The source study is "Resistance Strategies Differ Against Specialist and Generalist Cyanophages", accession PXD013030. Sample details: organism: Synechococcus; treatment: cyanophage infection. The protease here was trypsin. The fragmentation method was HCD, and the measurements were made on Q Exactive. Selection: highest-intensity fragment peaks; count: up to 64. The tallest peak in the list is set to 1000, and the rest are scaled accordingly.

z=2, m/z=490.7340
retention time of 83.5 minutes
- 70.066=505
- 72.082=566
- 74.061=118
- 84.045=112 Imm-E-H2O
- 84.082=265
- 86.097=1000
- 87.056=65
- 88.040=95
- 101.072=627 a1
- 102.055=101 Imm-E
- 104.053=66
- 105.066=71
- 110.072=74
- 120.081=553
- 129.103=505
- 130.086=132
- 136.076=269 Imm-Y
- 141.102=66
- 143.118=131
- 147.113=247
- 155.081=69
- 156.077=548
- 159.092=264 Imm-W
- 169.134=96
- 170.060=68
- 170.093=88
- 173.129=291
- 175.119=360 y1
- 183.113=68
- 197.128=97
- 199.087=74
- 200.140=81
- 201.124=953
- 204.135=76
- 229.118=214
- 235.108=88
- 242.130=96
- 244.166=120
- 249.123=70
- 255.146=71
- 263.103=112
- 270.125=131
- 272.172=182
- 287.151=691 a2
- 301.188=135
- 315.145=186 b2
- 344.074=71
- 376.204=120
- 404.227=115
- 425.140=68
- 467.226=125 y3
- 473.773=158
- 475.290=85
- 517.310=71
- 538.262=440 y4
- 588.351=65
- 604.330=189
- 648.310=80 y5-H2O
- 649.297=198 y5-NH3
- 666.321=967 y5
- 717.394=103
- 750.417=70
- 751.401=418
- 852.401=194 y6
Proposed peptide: [Carbamidomethyl]-AWQAYER
Estimated confidence: 0.80
Next best: none close